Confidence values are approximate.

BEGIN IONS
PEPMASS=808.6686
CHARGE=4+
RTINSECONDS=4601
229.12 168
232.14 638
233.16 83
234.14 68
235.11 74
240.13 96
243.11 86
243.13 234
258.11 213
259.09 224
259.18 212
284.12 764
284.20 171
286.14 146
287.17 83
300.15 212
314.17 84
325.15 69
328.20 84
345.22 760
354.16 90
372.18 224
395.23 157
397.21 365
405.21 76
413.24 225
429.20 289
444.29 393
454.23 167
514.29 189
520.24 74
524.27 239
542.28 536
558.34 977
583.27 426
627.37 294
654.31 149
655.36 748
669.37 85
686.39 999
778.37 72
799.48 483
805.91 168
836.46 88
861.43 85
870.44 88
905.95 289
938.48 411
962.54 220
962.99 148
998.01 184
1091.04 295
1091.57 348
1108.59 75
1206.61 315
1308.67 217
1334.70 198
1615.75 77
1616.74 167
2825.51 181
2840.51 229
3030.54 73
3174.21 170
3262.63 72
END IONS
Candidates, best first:
- LGIEELPADLGEALAEFEKDEYLQNVLGR (confidence 99%)
Formula: C144H227N35O49 | Calculated mass: 3230.6347 Da | Mass error: +3.3 ppm | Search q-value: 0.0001 | Order taken from the database: L1-I3, P7-D9, F17-E18, G28-R29
What each peak is: y2+ at 232.14, y3+ at 345.22, y4+ at 444.29, y5+ at 558.34, y6+ at 686.39, y7+ at 799.48, y8+ at 962.54, y9+ at 1091.57, y10+ at 1206.61, y11+ at 1334.70, y13++ at 805.91, y14++ at 870.44, y15++ at 905.95, y17++ at 998.01, y19++ at 1091.04, b3+ at 284.20, b4+ at 413.24, b5+ at 542.28, b6+ at 655.36, b9+ at 938.48, b11+ at 1108.59, b13+ at 1308.67, y3-NH3+ at 328.20, y6-NH3+ at 669.37, y14-H2O++ at 861.43, b4-H2O+ at 395.23, b5-H2O+ at 524.27, a5+ at 514.29, a6+ at 627.37, int DL at 229.12, int QN at 243.11, int IE at 243.13, int GEA at 258.11, int EE at 259.09, int PAD at 284.12, int DLG at 286.14, int GIE at 300.15, int EAL at 314.17, int IEE-H2O at 354.16, int IEE at 372.18, int LPAD at 397.21, int FEK at 405.21, int GIEE at 429.20, int PADLG at 454.23, int FEKD at 520.24, int PADLGE at 583.27

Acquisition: Sample source (organism): Roseburia intestinalis L1-82. Proteolysis: trypsin. Fragmentation: HCD; instrument: Q Exactive.